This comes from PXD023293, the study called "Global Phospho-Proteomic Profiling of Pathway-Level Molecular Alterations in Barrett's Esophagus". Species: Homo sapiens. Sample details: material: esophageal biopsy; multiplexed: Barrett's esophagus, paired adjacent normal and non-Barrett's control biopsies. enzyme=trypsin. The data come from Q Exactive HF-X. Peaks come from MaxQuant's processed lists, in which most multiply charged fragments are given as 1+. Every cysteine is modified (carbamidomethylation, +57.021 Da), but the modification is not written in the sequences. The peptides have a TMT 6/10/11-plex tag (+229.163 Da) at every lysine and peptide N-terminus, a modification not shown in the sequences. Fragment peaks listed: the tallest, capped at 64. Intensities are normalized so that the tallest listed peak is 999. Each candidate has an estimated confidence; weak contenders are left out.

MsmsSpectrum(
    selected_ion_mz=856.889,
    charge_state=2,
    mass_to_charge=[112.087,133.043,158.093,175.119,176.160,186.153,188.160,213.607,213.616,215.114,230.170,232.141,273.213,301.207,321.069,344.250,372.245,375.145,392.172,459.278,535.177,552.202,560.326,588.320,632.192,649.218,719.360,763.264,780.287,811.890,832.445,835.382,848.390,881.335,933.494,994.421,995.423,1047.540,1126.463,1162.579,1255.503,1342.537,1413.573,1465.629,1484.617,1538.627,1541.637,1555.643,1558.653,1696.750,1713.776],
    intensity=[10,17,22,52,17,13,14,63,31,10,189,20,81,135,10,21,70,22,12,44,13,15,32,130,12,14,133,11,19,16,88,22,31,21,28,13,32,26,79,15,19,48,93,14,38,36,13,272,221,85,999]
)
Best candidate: AASEMLTNNCCGR (prob. 0.99)
Mods: only the fixed ones
Chemical formula: C63[13C]4H114N21[15N]O24S3
Theoretical neutral mass: 1711.7643 Da
Intensity explained: 36%
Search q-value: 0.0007
Source protein: Transmembrane protease serine 11B (TMPRSS11B, Q86T26)
Species: Homo sapiens
Neutral mass: 1711.763 Da
Residues the ladder does not order: none
Fragment assignments: 175.119 [y1], 232.141 [y2], 392.172 [y3], 552.202 [y4], 780.287 [y6], 881.335 [y7], 994.421 [y8], 301.207 [b1], 372.245 [b2], 459.278 [b3], 588.320 [b4], 719.360 [b5], 832.445 [b6], 933.494 [b7], 1047.540 [b8], 158.093 [y1-17], 215.114 [y2-17], 375.145 [y3-17], 535.177 [y4-17], 649.218 [y5-17], 763.264 [y6-17], 273.213 [a1], 344.250 [a2], 560.326 [a4], 112.087 [imm. R-17], 133.043 [imm. C(cam)], 230.170 [whole tag]